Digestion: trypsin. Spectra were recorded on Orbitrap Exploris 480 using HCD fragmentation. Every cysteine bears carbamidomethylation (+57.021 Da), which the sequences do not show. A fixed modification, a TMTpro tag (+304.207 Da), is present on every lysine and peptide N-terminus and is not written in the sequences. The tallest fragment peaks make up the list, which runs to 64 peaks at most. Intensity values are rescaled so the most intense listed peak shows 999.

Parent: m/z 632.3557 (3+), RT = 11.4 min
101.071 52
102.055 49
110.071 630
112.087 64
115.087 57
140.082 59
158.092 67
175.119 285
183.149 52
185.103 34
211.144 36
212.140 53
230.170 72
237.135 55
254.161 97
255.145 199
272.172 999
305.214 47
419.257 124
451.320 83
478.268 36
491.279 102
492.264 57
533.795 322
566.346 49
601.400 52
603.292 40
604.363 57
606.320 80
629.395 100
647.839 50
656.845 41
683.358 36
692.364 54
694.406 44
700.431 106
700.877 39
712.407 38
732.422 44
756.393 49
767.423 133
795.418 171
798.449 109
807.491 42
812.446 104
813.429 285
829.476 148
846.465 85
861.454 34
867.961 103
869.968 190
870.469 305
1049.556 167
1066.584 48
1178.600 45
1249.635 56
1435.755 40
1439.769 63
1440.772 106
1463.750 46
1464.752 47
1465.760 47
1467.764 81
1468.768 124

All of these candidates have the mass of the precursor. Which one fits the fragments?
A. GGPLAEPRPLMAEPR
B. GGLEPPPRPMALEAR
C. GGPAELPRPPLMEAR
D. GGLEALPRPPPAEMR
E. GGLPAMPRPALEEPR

Option A. Tally of matched b and y ions: 12 for A, 3 for B, 7 for C, 5 for D and 7 for E.

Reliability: 0.99
Interpreted peaks:
102.055: immonium E
112.087: immonium R-NH3
158.092: y1-NH3
175.119: y1
183.149: int(PL-CO)
211.144: int(PL)
254.161: y2-H2O
255.145: y2-NH3
272.172: y2
305.214: whole tag
419.257: b2
533.795: y9²⁺
601.400: a4
603.292: y5
629.395: b4
700.431: b5
712.407: b11²⁺
795.418: y7-H2O
812.446: b13²⁺
813.429: y7
829.476: b6
1049.556: y9-NH3
1066.584: y9
1178.600: y10-NH3
1249.635: y11-NH3